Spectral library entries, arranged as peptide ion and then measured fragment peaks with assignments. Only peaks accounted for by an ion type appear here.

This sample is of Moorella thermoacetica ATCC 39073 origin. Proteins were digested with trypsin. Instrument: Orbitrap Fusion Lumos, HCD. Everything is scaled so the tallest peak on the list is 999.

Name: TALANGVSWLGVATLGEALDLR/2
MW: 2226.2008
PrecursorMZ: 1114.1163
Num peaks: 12
173.092 139 b2
175.119 449 y1
286.177 167 b3
288.204 869 y2
300.156 482 LGE internal
773.414 199 y7
987.554 187 y9
1058.587 544 y10
1214.676 999 y12
1327.756 416 y13
1513.847 236 y14
1600.873 538 y15
Match probability: 0.90

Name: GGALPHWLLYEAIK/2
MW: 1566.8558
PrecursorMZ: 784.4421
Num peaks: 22
110.072 545 imm(H)
129.102 746 y1-H2O
130.087 512 y1-NH3
136.076 999 imm(Y)
147.113 664 y1
159.092 324 imm(W)
186.087 556 b3
235.120 944 PH internal
260.196 396 y2
331.235 294 y3
586.825 445 y9(2+)
635.356 726 y10(2+)
647.368 289 PHWLL internal
719.369 264 b7
832.454 392 b8
849.515 404 y7
945.538 503 b9
1035.592 940 y8
1172.646 285 y9
1237.639 280 b11
1269.704 713 y10
1308.683 450 b12
Match probability: 0.90